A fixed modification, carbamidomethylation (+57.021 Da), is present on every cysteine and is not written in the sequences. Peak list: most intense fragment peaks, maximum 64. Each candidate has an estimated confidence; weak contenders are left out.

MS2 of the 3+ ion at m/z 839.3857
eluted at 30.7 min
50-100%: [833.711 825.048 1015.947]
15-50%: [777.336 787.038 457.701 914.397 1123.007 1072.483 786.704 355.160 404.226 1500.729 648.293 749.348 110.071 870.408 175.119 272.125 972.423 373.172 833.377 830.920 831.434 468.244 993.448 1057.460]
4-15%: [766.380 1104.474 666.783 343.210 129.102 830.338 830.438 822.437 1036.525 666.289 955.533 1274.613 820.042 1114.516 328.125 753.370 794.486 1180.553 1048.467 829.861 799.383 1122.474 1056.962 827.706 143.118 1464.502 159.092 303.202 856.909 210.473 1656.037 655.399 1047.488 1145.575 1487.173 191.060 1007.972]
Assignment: [+43.0058]-DLTLSTRPEEGCSLHEEDTQR
Probability: 0.99
Modified residues: carbamylation on the N-terminus
Matched intensity: 56%
Cleavages seen: 13 of 20
Protein match: Telethonin (TCAP, O15273)
Taxon: Homo sapiens
Ion assignments: 110.071 Imm-H; 175.119 y1; 272.125 b2; 355.160 b3-H2O; 373.172 b3; 404.226 y3; 457.701 y7^2; 468.244 b4-H2O; 648.293 y5; 666.289 y11^2; 777.336 y6; 786.704 y20^3; 787.038 y20^3+i; 830.438 b7; 833.377 precursor-H2O^3; 833.711 precursor-NH3^3; 870.408 b15^2; 914.397 y7; 972.423 y16^2; 1015.947 y17^2; 1056.962 b18^2; 1057.460 b18^2+i; 1072.483 y18^2; 1114.516 y9; 1123.007 y19^2

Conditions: The sample analysed here came from Homo sapiens. Recorded for this sample: clinical group: histologically normal; time: adult; material: heart; extract: basic reversed-phase peptide fractionation; method: basic reversed-phase fractionation, LTQ Orbitrap Velos; fraction: 08. Digestion: trypsin. Tandem mass spectra were obtained by HCD.